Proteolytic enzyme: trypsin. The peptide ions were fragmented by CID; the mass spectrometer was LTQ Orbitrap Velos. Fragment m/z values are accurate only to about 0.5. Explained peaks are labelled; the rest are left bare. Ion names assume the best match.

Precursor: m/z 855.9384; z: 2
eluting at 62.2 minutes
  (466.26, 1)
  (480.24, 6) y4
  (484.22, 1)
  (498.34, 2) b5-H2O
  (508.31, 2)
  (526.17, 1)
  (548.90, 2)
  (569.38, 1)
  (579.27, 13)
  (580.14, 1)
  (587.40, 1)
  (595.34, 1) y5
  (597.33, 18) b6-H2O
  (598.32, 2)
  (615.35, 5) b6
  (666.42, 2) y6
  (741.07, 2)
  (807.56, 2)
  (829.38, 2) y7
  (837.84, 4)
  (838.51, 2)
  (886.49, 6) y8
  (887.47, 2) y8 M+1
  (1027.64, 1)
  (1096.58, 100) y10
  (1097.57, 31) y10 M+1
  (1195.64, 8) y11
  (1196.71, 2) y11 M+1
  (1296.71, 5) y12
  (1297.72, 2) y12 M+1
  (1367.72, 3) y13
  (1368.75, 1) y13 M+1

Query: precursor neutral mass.
Using (m/z − 1.00728) × 2, the mass is 1709.862 Da.

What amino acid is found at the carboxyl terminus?
Arginine, i.e. R.

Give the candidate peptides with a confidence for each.
1. ETIATVPIGYADGFTR 99%

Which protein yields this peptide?
Alanine racemase (alr2, Q180W0), residues 278 to 293.

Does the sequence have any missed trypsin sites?
No site was missed.

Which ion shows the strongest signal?
m/z 1096.58 = y10; the last 10 residues (PIGYADGFTR), charge 1+.

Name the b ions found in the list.
b6.